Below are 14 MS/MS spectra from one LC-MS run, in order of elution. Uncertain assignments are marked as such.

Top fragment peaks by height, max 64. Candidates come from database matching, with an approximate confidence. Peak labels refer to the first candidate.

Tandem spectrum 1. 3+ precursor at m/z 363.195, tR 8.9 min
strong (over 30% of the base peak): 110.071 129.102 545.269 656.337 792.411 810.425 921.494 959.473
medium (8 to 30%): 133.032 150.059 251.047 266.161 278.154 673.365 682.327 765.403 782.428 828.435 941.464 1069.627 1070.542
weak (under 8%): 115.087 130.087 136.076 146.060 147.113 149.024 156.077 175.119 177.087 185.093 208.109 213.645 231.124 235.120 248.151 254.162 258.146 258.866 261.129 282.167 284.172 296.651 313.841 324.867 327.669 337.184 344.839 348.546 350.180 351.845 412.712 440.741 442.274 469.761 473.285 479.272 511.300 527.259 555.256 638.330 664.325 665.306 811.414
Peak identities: y(1) = 150.06, y(2) = 278.15, y(3)++ = 208.11, y(8) = 959.47, b(6) = 673.37, b(6)++ = 337.18, b(7) = 810.43, b(8)++ = 469.76, y(2)-NH3 = 261.13, y(8)-H2O = 941.46, b(6)-NH3 = 656.34, b(7)-H2O = 792.41, b(8)-NH3 = 921.49, a(7) = 782.43, int(HK) = 266.16, imm H = 110.07
First choice: KSRVSDHKM
Probability correct: 80%
Lower-ranked matches: another sequence or form 20%

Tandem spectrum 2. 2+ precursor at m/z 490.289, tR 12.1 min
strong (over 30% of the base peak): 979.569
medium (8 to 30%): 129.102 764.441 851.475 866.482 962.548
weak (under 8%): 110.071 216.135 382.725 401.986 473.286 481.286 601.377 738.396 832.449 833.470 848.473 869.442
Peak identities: y(4) = 473.29, y(5) = 601.38, y(6) = 764.44, y(6)++ = 382.73, y(7) = 851.48, b(2) = 216.14, b(7) = 848.47, y(7)-H2O = 833.47, precursor-H2O++ = 481.29, precursor = 979.57
First choice: KSYKGRQI
Probability correct: 98%
Lower-ranked matches: none
Chemical formula: C43H74N14O12
Calculated mass: 978.5611 Da

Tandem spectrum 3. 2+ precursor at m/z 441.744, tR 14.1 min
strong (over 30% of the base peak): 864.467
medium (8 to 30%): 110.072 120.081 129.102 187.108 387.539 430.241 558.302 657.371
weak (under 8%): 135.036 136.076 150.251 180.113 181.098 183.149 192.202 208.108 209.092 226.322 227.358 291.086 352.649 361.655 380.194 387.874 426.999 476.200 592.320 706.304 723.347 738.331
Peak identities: y(2) = 187.11, y(4) = 430.24, y(5) = 558.30, y(6) = 657.37, b(3)-H2O = 208.11, b(6)-NH3 = 592.32
First choice: APGVQRSPA
Probability correct: 95%
Lower-ranked matches: none
Chemical formula: C37H63N13O12
Calculated mass: 881.4719 Da

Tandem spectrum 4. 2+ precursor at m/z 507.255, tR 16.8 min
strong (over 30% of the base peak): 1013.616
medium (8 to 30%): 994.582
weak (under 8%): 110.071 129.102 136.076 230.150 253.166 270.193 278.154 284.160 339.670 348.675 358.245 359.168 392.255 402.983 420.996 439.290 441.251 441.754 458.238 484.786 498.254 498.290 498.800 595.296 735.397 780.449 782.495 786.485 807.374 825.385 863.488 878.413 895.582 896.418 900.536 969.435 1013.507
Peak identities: b(3) = 359.17, b(4) = 458.24, b(5) = 595.30, b(6)++ = 348.68, b(7) = 825.39, b(8) = 896.42, b(6)-H2O++ = 339.67, b(7)-H2O = 807.37, b(8)-H2O = 878.41, precursor-H2O++ = 498.25, precursor = 1013.51, imm H = 110.07
First choice: RSDVHTEAV
Probability correct: 95%
Lower-ranked matches: none
Chemical formula: C41H68N14O16
Calculated mass: 1012.4938 Da

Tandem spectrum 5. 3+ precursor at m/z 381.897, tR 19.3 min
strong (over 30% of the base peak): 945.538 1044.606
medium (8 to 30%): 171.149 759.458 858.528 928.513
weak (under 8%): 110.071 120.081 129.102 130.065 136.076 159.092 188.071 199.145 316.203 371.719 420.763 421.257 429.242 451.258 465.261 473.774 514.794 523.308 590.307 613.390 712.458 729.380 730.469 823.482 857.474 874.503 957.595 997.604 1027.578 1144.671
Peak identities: y(4) = 590.31, y(6) = 874.50, y(7) = 945.54, y(8) = 1044.61, b(2) = 199.15, y(5)-NH3 = 729.38, y(6)-NH3 = 857.47, y(6)-NH3++ = 429.24, y(7)-NH3 = 928.51, y(8)-NH3 = 1027.58, a(2) = 171.15, imm W = 159.09
First choice: VVAKRTRQW
Probability correct: 95%
Lower-ranked matches: none
Chemical formula: C51H86N18O12
Calculated mass: 1142.6673 Da

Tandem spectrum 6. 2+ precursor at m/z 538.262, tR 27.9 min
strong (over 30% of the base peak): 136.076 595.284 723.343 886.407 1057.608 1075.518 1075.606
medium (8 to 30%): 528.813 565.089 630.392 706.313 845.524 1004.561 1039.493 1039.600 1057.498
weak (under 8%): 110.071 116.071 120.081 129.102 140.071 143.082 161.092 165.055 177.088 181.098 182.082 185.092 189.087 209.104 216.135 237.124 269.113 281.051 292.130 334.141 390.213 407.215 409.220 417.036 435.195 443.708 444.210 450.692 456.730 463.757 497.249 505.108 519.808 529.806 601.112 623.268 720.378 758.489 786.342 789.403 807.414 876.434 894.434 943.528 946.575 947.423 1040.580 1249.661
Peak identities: y(1) = 182.08, y(2) = 269.11, y(8) = 947.42, b(2) = 216.14, b(6) = 720.38, b(7) = 807.41, b(8) = 894.43, b(7)-H2O = 789.40, b(8)-H2O = 876.43, precursor = 1075.52, imm F = 120.08, imm Y = 136.08
First choice: KSRNSFSSY
Probability correct: 90%
Lower-ranked matches: none
Chemical formula: C46H70N14O16
Calculated mass: 1074.5094 Da
Likely interfering peptide: STYQGERAY, charge 2, m/z 537.75; its peaks: b(2) = 189.09, y(3) = 409.22, y(5) = 595.28, y(6) = 723.34, y(7) = 886.41

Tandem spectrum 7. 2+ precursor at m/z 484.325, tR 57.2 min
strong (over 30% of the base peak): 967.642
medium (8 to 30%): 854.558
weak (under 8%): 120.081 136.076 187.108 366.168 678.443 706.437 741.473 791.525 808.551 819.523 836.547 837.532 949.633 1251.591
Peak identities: y(7) = 854.56, b(7) = 836.55, y(7)-NH3 = 837.53, b(6)-NH3 = 706.44, b(7)-NH3 = 819.52, a(7) = 808.55, precursor = 967.64
First choice: ISRRPLLL
Probability correct: 90%
Lower-ranked matches: none
Chemical formula: C44H82N14O10
Calculated mass: 966.6338 Da

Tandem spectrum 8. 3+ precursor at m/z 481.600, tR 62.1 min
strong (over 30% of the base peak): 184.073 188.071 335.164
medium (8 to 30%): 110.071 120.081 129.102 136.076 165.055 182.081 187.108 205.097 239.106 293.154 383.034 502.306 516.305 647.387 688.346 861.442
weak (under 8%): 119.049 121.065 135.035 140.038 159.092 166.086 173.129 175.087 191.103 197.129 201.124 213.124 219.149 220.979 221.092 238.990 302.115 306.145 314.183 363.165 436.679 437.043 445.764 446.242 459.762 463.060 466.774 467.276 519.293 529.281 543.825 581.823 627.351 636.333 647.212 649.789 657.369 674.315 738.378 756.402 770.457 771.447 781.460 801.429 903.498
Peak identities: y(1) = 182.08, b(7) = 781.46, b(8)++ = 459.76, b(9)++ = 516.31, b(10)++ = 581.82, imm H = 110.07, imm Y = 136.08
First choice: KSLITTHHLMVY
Probability correct: 75%
Lower-ranked matches: another sequence or form 25%

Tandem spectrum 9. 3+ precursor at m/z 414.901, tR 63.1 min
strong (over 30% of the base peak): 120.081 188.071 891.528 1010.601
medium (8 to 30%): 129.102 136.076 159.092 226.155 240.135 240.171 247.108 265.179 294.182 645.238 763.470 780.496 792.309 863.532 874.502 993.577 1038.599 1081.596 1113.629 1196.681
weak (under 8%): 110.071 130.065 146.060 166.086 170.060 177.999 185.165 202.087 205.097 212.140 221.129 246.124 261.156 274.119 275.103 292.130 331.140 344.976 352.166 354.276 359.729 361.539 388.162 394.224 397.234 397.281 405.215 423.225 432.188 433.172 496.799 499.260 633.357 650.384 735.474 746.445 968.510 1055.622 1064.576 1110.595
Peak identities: y(1) = 205.10, y(2) = 352.17, b(5) = 650.38, b(6) = 763.47, b(7) = 891.53, b(8) = 1038.60, b(5)-NH3 = 633.36, b(6)-NH3 = 746.45, b(7)-NH3 = 874.50, a(6) = 735.47, a(7) = 863.53, a(8) = 1010.60, imm H = 110.07, imm F = 120.08, imm W = 159.09
First choice: ISRRHLQFW
Probability correct: 90%
Lower-ranked matches: none
Chemical formula: C58H87N19O12
Calculated mass: 1241.6782 Da

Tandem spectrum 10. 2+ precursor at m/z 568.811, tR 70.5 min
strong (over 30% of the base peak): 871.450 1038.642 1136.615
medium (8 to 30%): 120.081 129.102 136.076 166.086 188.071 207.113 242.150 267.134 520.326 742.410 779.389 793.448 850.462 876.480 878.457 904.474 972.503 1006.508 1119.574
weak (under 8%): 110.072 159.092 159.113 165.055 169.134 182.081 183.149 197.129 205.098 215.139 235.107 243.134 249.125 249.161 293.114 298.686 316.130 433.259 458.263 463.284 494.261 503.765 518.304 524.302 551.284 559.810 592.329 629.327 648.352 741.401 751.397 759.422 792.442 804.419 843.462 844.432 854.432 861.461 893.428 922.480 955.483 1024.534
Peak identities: nothing assigned
First choice: unknown

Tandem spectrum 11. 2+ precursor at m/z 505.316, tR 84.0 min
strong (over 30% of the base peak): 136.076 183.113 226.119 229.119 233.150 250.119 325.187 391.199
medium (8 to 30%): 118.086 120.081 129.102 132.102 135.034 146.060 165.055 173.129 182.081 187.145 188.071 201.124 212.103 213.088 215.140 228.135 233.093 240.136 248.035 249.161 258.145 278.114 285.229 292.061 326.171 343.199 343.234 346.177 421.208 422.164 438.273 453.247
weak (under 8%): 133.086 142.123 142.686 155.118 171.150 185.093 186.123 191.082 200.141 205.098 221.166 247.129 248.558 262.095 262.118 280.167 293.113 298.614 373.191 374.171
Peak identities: nothing assigned
First choice: unknown

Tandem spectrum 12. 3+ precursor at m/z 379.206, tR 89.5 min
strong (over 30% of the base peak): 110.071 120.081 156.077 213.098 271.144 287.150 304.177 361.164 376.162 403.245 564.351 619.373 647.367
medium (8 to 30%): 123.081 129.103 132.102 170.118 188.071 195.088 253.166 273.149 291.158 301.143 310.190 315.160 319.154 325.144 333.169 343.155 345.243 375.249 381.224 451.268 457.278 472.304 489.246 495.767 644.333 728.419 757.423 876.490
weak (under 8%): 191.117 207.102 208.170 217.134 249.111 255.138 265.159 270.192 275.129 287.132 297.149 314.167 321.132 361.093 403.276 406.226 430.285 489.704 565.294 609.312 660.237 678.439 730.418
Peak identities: y(1) = 156.08, y(2) = 213.10, y(3) = 376.16, y(4) = 489.25, b(2) = 304.18, b(3) = 403.25, b(5) = 647.37, y(2)-H2O = 195.09, b(2)-NH3 = 287.15, a(3) = 375.25, a(5) = 619.37, int(VPFI) = 457.28, imm H = 110.07, imm F = 120.08
First choice: FRVPFIYGH
Probability correct: 95%
Lower-ranked matches: none
Chemical formula: C57H78N14O11
Calculated mass: 1134.5974 Da

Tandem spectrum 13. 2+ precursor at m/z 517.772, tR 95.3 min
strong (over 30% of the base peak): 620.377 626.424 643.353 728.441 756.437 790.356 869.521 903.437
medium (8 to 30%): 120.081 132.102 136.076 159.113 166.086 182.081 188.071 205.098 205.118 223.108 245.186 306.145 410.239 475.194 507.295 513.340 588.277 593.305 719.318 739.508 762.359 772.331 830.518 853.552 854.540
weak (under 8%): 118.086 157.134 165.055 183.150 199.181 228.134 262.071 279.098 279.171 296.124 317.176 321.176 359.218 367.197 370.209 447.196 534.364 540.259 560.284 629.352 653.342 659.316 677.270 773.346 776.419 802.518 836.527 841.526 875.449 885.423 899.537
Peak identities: nothing assigned
First choice: no reliable match

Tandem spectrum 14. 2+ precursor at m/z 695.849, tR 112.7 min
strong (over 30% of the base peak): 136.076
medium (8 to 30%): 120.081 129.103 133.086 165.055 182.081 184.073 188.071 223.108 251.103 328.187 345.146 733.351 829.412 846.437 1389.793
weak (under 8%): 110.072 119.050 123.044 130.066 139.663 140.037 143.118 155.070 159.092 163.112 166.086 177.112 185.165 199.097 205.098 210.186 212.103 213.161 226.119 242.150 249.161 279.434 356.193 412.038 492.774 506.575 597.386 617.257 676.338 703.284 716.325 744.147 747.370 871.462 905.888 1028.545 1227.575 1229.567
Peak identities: y(1) = 182.08, y(2) = 345.15, b(2) = 213.16, b(3) = 328.19, b(6) = 676.34, b(7) = 733.35, b(8) = 846.44, b(7)-NH3 = 716.33, b(8)-NH3 = 829.41, b(10)-H2O = 1028.55, a(2) = 185.17, int(SY-CO) = 223.11, int(AGL) = 242.15, int(SY) = 251.10, int(NAGL) = 356.19, imm Y = 136.08
First choice: VLDYNAGLLSYY
Probability correct: 98%
Lower-ranked matches: none
Chemical formula: C66H95N13O20
Calculated mass: 1389.6816 Da

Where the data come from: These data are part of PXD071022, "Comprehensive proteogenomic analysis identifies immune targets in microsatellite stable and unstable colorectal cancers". The sample was prepared from Homo sapiens. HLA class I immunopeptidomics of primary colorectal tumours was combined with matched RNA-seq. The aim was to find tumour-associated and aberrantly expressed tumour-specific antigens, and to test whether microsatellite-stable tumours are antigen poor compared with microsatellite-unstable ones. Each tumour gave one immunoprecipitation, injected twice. Experimental condition: material: primary tumor tissue (colon); clinical group: colorectal adenocarcinoma; extract: HLA class I peptides (W6/32 immunoprecipitation). Was there a digestion step? No, the peptides were measured without protease treatment. Run on Orbitrap Ascend.